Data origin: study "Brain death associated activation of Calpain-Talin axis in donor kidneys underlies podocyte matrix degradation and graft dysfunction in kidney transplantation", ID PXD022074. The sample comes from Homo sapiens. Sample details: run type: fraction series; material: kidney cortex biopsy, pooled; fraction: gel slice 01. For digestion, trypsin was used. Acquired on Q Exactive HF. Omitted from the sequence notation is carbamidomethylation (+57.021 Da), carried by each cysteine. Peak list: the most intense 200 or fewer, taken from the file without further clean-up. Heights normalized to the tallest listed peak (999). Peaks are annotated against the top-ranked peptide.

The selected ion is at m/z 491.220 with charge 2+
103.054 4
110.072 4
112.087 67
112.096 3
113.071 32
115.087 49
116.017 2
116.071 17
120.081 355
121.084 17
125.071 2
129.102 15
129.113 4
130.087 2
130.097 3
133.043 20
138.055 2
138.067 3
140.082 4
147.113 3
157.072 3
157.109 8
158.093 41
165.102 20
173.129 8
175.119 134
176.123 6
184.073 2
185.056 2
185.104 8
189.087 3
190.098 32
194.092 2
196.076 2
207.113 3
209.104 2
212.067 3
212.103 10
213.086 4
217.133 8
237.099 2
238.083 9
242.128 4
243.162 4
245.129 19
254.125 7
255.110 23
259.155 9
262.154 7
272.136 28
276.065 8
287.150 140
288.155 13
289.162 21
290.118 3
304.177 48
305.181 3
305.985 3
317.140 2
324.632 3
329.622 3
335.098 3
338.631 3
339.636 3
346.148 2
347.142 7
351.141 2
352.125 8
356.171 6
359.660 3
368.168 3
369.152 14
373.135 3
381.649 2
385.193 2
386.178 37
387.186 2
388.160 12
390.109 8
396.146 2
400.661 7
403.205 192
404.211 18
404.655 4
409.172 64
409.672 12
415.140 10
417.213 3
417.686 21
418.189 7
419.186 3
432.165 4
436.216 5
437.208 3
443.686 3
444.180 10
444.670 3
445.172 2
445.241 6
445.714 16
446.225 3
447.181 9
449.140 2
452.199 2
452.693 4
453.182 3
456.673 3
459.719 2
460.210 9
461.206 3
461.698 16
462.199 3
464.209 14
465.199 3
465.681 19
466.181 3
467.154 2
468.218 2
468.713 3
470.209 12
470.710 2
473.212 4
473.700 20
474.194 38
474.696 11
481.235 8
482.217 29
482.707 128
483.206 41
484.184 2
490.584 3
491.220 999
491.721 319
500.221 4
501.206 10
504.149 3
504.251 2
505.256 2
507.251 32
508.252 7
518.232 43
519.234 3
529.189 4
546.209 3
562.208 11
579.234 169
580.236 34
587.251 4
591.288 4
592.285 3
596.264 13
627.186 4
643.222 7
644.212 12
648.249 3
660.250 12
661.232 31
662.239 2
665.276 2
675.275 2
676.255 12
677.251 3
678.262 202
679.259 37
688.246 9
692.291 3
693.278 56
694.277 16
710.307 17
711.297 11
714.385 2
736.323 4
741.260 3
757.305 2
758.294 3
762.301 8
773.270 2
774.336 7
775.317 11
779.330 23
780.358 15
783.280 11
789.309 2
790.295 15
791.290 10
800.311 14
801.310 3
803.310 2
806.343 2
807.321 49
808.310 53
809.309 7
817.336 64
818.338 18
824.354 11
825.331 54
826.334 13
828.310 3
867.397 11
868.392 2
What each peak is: 175.119 = y1 +R, 289.162 = y2 +N, 403.205 = y3 +N, 518.232 = y4 +D, 678.262 = y5 +C, 417.686 = y6++ +R, 304.177 = b2 +FR, 464.209 = b3 +C, 579.234 = b4 +D, 290.118 = b4++, 693.278 = b5 +N, 347.142 = b5++, 807.321 = b6 +N, 157.109 = y1-H2O, 158.093 = y1-NH3, 272.136 = y2-NH3, 385.193 = y3-H2O, 386.178 = y3-NH3, 500.221 = y4-H2O, 501.206 = y4-NH3, 660.250 = y5-H2O, 661.232 = y5-NH3, 817.336 = y6-NH3, 409.172 = y6-NH3++, 287.150 = b2-NH3, 447.181 = b3-NH3, 562.208 = b4-NH3, 676.255 = b5-NH3, 338.631 = b5-NH3++, 789.309 = b6-H2O, 790.295 = b6-NH3, 436.216 = a3, 779.330 = a6, 482.217 = p-H2O++, 482.707 = p-NH3++, 491.220 = p++, 276.065 = int. CD, 317.140 = int. RC, 390.109 = int. CDN, 432.165 = int. RCD, 504.149 = int. CDNN, 546.209 = int. RCDN, 112.087 = immonium R-NH3, 120.081 = immonium F, 129.113 = immonium R, 133.043 = immonium C(cam), 121.084 = immonium F isotope, 176.123 = y1 isotope, 288.155 = b2-NH3 isotope, 305.181 = b2 isotope, 404.211 = y3 isotope, 409.672 = y6-NH3++ isotope, 418.189 = y6++ isotope, 483.206 = p-NH3++ isotope, 491.721 = p++ isotope, 519.234 = y4 isotope, 580.236 = b4 isotope, 662.239 = y5-NH3 isotope, 679.259 = y5 isotope, 694.277 = b5 isotope, 818.338 = y6-NH3 isotope
Plausible peptides:
- FRCDNNR 0.99
PTMs: only the fixed ones
Molecular formula: C38H60N16O13S
Theoretical neutral mass: 980.4246 Da
Share of listed intensity explained: 77%
Cleavages seen: 6 of 6
Taxon: Homo sapiens
Measured neutral mass: 980.425 Da
Stretches of unproven order: none